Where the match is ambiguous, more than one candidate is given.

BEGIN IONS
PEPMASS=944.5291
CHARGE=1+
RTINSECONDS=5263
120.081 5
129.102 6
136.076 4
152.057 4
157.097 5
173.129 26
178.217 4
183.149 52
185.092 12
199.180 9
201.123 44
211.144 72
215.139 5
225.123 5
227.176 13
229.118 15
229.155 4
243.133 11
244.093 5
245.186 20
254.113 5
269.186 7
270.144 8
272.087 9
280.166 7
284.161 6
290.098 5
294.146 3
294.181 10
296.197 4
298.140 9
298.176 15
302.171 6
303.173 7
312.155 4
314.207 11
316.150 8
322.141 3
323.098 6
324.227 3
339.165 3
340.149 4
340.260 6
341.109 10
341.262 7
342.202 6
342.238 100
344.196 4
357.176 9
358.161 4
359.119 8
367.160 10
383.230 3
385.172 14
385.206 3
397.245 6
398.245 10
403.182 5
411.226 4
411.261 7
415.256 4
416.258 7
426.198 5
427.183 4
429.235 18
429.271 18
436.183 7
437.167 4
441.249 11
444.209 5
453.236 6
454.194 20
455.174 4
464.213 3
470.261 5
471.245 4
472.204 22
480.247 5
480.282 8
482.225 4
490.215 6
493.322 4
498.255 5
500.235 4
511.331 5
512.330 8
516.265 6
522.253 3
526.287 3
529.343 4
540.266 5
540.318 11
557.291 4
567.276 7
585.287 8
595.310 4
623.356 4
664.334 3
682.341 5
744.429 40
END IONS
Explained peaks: 342.24 is y3, 201.12 is b2, 173.13 is a2, 245.19 is y2, 429.24 is b4, 429.27 is y4, 298.18 is SPL internal, 227.18 is y2-H2O, 314.21 is b3, 272.09 is DSS-H2O internal, 298.14 is IDS-H2O internal, 316.15 is IDS internal, 585.29 is b6-H2O, 411.26 is y4-H2O, 280.17 is SPL-H2O internal, 342.20 is LID internal, 516.27 is b5, 498.26 is b5-H2O, 403.18 is IDSS internal, 682.34 is b7-H2O, 290.10 is DSS internal, 411.23 is b4-H2O, 385.21 is SSPL internal, 324.23 is y3-H2O
Putative IDs:
- SLIDSSPLL [99%]
Modifications: none; Formula: C42H73N9O15; Error: -0.8 ppm; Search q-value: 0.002; Precursor neutral mass: 943.522 Da

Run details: Species of origin: Homo sapiens. Sample details: extract: HLA-I bound peptides (immunoprecipitation). Protease: none. These are HCD spectra acquired on Orbitrap Fusion Lumos.